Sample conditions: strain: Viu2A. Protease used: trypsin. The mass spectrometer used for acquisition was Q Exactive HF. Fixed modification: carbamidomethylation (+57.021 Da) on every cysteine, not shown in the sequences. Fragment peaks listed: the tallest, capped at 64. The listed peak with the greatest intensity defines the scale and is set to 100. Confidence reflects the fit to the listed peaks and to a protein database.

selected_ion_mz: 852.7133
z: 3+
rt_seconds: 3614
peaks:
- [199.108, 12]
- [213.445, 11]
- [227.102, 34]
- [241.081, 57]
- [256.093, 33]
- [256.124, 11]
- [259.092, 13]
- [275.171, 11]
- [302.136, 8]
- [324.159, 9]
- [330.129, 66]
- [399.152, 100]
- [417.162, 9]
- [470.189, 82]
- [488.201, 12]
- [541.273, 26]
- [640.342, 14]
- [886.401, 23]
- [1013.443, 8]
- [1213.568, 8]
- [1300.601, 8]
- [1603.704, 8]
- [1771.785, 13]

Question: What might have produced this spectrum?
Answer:
1) [Acetyl]-TDASAAPEPASTDSSLEEDVHEQK (confidence 99%)

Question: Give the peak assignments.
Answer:
- 275.171: y2
- 541.273: y4
- 640.342: y5
- 1013.443: y8
- 1213.568: y10
- 1300.601: y11
- 1603.704: y14
- 1771.785: y16
- 886.401: y16 2+
- 259.092: b2
- 330.129: b3
- 417.162: b4
- 488.201: b5
- 241.081: b2-H2O
- 399.152: b4-H2O
- 470.189: b5-H2O
- 302.136: a3
- 199.108: int. PE-CO
- 227.102: int. PE

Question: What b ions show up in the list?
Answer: b2, b3, b4 and b5.